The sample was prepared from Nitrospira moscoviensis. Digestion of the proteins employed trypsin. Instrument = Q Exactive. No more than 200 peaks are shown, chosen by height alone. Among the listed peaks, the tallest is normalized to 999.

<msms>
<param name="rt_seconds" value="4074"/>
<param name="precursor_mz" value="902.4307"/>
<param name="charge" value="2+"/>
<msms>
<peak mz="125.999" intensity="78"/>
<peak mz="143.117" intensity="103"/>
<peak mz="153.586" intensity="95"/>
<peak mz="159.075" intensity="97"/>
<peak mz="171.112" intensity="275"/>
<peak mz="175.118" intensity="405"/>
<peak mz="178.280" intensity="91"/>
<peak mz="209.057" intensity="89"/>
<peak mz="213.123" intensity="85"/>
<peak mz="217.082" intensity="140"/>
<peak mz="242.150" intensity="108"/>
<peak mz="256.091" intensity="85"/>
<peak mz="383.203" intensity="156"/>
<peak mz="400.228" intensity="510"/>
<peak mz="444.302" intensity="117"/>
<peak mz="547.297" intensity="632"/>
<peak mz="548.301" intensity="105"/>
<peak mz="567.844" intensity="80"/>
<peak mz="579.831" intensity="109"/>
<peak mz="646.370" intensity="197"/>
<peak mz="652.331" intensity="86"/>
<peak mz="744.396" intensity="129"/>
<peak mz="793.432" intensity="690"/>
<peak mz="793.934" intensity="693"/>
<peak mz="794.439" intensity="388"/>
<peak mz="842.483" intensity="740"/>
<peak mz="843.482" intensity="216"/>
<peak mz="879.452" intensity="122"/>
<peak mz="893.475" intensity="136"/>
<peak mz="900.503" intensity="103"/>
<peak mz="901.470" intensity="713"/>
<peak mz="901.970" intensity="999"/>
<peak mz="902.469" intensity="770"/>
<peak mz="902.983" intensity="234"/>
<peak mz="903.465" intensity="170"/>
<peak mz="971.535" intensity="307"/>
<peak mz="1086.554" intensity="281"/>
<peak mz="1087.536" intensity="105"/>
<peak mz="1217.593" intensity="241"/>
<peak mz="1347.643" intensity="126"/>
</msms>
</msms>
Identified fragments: 143.12 (a2); 159.08 (int. AS); 171.11 (b2); 175.12 (y1); 217.08 (int. SE); 242.15 (b3); 383.20 (y3-NH3); 400.23 (y3); 547.30 (y4); 548.30 (y4 iso1); 646.37 (y5); 842.48 (y7); 843.48 (y7 iso1); 971.54 (y8); 1086.55 (y9); 1217.59 (y10)
Suggested sequence: GLASEEMDEPVVFPQR
Assignment confidence: confident
Modified residues: none; Molecular formula: C78H122N20O27S; Theoretical neutral mass: 1802.8509 Da; Precursor mass error: -2.2 ppm; Explained intensity: 42%; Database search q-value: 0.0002; Protein match: Fructose-1,6-bisphosphatase class 1 (fbp, A0A0K2GFZ5); Observed mass: 1802.847 Da; Stretches of unproven order: G1-L2, S4-E6, P10-V11, P14-Q15